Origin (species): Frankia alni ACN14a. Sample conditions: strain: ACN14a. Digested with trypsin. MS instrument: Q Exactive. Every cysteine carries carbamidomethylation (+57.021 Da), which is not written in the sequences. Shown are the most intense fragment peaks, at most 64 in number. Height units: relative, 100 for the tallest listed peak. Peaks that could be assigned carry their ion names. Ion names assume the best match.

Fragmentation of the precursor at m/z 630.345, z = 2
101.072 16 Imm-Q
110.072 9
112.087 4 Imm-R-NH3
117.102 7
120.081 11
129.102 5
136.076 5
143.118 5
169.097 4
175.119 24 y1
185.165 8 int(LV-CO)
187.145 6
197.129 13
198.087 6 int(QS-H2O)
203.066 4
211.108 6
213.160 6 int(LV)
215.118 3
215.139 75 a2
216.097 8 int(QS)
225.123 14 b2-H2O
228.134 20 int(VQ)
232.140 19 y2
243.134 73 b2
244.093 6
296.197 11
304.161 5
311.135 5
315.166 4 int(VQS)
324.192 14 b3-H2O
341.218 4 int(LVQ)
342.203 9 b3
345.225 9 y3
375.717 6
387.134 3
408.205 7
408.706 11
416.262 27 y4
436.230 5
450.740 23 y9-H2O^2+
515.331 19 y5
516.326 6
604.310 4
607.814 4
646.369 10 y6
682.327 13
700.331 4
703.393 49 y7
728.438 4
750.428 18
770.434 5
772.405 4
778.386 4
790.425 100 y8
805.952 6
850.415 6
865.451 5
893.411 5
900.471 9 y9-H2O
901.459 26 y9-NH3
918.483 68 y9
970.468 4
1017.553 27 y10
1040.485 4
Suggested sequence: ELVQSGMVALGR (prob. 99%)
Elemental formula: C53H94N16O17S
Theoretical neutral mass: 1258.6704 Da
Explained intensity: 75%
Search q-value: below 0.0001
Organism: Frankia alni
Observed mass: 1258.675 Da